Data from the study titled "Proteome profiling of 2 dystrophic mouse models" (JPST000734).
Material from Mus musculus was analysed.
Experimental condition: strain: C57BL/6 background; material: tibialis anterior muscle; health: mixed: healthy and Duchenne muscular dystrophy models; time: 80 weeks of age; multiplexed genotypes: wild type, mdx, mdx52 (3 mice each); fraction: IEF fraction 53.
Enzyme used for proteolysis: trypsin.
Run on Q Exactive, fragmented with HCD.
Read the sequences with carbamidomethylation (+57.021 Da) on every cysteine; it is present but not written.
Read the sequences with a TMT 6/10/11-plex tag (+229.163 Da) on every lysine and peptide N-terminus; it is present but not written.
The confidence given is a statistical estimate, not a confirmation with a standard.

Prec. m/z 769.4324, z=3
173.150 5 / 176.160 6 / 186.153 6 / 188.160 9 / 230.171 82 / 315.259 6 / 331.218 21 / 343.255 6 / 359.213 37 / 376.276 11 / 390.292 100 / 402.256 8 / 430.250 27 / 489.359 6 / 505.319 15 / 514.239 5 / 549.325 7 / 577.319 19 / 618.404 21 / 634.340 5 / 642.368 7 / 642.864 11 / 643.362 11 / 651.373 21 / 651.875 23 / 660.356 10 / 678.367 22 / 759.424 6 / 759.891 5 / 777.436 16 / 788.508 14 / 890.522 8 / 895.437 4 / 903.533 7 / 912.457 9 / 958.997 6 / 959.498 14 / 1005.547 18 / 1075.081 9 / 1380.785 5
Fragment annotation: none
Call: unknown
Measured neutral mass: 2305.275 Da